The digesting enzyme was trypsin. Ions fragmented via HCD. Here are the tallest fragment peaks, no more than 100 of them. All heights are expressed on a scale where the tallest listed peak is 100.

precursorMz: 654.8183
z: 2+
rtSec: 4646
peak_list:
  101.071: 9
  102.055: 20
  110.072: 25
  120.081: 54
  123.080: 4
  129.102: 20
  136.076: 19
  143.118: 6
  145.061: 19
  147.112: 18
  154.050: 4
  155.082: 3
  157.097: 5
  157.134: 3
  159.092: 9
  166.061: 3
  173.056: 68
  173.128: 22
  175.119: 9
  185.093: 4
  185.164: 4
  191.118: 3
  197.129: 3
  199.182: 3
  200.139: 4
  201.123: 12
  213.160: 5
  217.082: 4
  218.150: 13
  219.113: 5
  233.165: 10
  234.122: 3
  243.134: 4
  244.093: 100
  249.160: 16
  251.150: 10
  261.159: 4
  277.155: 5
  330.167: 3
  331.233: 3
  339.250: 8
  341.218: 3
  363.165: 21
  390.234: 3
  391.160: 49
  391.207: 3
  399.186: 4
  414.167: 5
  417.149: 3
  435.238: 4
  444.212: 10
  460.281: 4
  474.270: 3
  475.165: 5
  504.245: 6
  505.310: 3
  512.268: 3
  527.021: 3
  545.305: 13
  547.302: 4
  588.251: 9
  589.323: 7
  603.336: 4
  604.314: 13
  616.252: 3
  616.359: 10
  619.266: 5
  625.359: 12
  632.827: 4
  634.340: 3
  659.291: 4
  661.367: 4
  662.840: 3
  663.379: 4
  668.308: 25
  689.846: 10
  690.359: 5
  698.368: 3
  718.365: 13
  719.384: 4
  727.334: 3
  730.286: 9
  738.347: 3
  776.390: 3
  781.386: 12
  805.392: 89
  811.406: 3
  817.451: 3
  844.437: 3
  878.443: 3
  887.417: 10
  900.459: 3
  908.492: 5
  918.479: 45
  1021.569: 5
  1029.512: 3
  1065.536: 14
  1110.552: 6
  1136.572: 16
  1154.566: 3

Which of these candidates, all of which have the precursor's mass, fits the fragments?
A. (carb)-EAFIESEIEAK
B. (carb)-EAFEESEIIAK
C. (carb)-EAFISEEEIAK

(carb)-EAFISEEEIAK, choice C. Ion types: b and y; matched: 12 for A, 9 for B and 14 for C.

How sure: 99%
Peak assignments:
E immonium 102.055
F immonium 120.081
y1-H2O 129.102
a1 145.061
y1 147.112
b1 173.056
int. AF-CO 191.118
y2-H2O 200.139
y2-NH3 201.123
int. SE 217.082
y2 218.150
int. AF 219.113
int. FI-CO 233.165
int. EI 243.134
b2 244.093
int. FI 261.159
int. ISE 330.167
y3 331.233
a3 363.165
b3 391.160
y4 460.281
int. SEEE 475.165
b4 504.245
y5 589.323
y6 718.365
y7 805.392
y8-H2O 900.459
y8 918.479
y9 1065.536
y10 1136.572